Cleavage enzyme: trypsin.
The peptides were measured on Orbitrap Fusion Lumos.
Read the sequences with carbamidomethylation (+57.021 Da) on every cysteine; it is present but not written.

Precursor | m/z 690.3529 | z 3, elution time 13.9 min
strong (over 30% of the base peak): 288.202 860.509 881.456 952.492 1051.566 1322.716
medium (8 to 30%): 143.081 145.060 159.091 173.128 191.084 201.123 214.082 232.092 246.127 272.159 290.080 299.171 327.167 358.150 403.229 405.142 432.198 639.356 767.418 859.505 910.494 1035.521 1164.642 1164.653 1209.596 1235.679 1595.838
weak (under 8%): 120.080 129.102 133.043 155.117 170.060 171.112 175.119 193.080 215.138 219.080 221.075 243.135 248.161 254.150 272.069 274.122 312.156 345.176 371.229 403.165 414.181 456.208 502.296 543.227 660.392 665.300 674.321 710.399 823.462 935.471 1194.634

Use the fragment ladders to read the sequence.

Charge 3+ and m/z 690.3529 put the neutral mass of the precursor at 2068.037 Da.

y ions: C-terminus first, starting mass water plus a proton (19.018):
y1 175.119: +156.101 = R
y2 288.202: +113.083 = L/I
y3 403.229: +115.027 = D
y4 502.296: +99.067 = V
y5 639.356: +137.060 = H
y6 710.399: +71.043 = A
y7 767.418: +57.019 = G
y8 881.456: +114.038 = N
y9 952.492: +71.036 = A
y10 1051.566: +99.074 = V
y11 1164.653: +113.087 = L/I
y12 1235.679: +71.026 = A
y13 1322.716: +87.037 = S
y15 1595.838: +273.122 = a gap that may be C(+57.02) + L/I, or S + W (this step gives no order)
Last y ion to MH+: 473.21 = a gap, left open

b ladder, read from the N-terminal end, beginning with a proton (1.007):
b2 145.060: +144.053 = a gap that may be G + S (this step gives no order)
b3 232.092: +87.032 = S
b4 345.176: +113.084 = L/I

Joining the ladders at b 345.176 and y 1595.838: 129.04 = E

From these steps alone: <gap 144.053>SLE<gap 273.122>SALVANGAHVDLR. L stands for leucine or isoleucine, which have the same mass.

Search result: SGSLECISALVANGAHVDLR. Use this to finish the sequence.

SG accounts for the 144.053 gap (calc. 144.053).
C[Carbamidomethyl]I accounts for the 273.122 gap (calc. 273.115).
Whole peptide: calculated 2068.037 Da, measured 2068.037.

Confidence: 99%
Marked peaks: C(cam) immonium at 133.043 | b2 at 145.060 | int VA at 171.112 | int SL-28 at 173.128 | y1 at 175.119 | int SL at 201.123 | b3-18 at 214.082 | b3 at 232.092 | y4-17(2+) at 243.135 | int CI-28 at 246.127 | int ISA-18 at 254.150 | int EC-18 at 272.069 | int ISA at 272.159 | int CI at 274.122 | y2 at 288.202 | int EC at 290.080 | b4-18 at 327.167 | b4 at 345.176 | int SALV at 371.229 | int LEC at 403.165 | y3 at 403.229 | b5-18 at 456.208 | y4 at 502.296 | y5 at 639.356 | y6 at 710.399 | y7 at 767.418 | y8 at 881.456 | y9-17 at 935.471 | y9 at 952.492 | y10 at 1051.566 | y11 at 1164.653 | y12 at 1235.679 | y13 at 1322.716 | y15 at 1595.838